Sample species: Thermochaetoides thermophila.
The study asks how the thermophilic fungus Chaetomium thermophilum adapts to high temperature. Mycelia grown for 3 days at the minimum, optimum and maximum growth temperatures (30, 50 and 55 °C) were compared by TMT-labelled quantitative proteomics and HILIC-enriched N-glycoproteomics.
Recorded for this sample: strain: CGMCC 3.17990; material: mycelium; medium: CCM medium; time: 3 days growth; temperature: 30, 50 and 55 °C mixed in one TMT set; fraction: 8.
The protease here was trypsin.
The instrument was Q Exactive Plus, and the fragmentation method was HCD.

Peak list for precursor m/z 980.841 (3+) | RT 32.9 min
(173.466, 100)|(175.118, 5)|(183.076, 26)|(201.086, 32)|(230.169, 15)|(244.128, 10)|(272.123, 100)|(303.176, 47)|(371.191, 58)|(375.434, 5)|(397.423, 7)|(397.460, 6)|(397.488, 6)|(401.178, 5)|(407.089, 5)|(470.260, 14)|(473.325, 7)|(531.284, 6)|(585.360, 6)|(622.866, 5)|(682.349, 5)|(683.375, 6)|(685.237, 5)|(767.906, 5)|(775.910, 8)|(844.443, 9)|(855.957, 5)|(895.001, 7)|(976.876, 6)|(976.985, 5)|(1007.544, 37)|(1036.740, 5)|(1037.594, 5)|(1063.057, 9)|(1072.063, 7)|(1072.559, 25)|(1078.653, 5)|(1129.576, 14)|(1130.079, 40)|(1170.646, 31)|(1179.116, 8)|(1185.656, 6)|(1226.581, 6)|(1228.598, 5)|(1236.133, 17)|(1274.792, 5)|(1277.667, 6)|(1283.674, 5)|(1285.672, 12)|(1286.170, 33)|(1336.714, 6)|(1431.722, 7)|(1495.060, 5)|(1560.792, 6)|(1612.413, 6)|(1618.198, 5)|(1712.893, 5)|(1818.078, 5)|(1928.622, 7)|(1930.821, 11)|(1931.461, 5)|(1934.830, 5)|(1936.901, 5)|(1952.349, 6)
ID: (+42.01)-SAAVVNVDEPEK(+229.16)MEPTLQSILDQR
Chance of being right: 0.99
Calculated monoisotopic mass: 2939.5113 Da
Protein: Arsenite translocating ATPase-like protein (CTHT_0061710, G0SFE0)
Precursor neutral mass: 2939.501 Da
Order taken from the database: S1-A2, P10-E14, P15-I20, L21-D22
Fragment matches: 175.12 y1 | 183.08 b2-H2O | 201.09 b2 | 230.17 tag ion | 244.13 a3 | 272.12 b3 | 303.18 y2 | 371.19 b4 | 401.18 y3-NH3 | 470.26 b5 | 531.28 y4 | 683.38 b7 | 844.44 PEK(+229.16)ME internal | 1007.54 y15²⁺ | 1063.06 y16-H2O²⁺ | 1072.06 y16²⁺ | 1129.58 y17²⁺ | 1170.65 y10 | 1179.12 y18²⁺ | 1236.13 y19²⁺ | 1285.67 y20²⁺ | 1286.17 y20²⁺ iso1